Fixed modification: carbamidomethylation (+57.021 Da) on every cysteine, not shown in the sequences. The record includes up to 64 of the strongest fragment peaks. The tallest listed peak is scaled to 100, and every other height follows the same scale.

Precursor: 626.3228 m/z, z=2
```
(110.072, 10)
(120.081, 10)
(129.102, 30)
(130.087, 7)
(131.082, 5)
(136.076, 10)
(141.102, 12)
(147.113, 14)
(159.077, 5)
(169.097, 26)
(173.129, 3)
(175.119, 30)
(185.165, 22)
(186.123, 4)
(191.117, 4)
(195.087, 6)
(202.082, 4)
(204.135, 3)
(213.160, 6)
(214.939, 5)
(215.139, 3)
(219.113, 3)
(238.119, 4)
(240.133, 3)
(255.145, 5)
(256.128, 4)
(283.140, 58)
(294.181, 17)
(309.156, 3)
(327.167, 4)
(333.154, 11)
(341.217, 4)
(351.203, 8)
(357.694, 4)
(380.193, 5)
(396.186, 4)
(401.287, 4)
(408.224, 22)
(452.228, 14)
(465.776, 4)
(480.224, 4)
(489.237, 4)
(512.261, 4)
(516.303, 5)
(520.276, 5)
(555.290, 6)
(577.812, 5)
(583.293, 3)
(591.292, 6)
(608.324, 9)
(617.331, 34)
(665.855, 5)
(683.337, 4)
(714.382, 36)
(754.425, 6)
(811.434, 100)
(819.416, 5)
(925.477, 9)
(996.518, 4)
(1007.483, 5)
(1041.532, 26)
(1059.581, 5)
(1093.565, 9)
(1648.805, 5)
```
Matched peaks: imm(F) (120.081); y1-H2O (129.102); y1-NH3 (130.087); a2 (131.082); y1 (147.113); b2 (159.077); b3-H2O (238.119); int. APA (240.133); b3 (256.128); int. PAN (283.140); y2 (294.181); b4-H2O (309.156); b4 (327.167); y6++ (357.694); int. PANP (380.193); y4 (520.276); y5 (617.331); y6 (714.382); y7 (811.434); y8 (925.477); y9 (996.518); y10 (1093.565)
Candidate: SAPANPPPPEFK
Conf.: 99%
Other possibilities: nothing close
Molecular formula: C58H86N14O17
Explained intensity: 53%
Cleavages seen: 9 of 11
Species: Brachypodium distachyon
Observed mass: 1250.631 Da

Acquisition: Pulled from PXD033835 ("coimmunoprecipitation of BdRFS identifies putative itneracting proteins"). The sample was obtained from Brachypodium distachyon. Conditions of this sample: material: leaf; health: healthy; extract: co-immunoprecipitation eluate, in-gel trypsin digest. Peptides were generated by digestion with trypsin. The measurements were made on Q Exactive HF. Multiply charged fragments may be listed at their singly charged m/z, since the data were charge-deconvoluted.